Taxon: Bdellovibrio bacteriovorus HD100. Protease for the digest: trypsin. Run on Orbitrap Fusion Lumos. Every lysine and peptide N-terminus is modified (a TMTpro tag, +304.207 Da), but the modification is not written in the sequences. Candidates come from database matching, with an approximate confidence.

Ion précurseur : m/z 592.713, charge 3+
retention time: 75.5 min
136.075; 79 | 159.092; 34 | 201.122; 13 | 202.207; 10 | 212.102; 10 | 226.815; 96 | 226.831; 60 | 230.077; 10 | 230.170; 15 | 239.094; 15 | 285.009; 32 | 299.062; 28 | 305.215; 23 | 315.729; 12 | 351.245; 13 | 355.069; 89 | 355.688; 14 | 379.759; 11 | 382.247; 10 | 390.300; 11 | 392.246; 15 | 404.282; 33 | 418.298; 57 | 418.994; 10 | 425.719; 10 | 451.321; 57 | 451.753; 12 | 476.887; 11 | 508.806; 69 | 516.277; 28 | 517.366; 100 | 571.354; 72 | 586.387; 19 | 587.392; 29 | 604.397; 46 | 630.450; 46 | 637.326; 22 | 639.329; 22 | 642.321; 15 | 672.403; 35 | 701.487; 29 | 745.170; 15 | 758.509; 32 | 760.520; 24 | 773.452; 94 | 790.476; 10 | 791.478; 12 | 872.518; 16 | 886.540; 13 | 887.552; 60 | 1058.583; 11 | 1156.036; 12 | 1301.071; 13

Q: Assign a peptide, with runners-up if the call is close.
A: VLLANSNLVPK - 99%

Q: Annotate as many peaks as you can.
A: {"451.321": "y1", "760.520": "y4", "404.282": "b1", "517.366": "b2", "630.450": "b3", "701.487": "b4", "305.215": "cleaved tag"}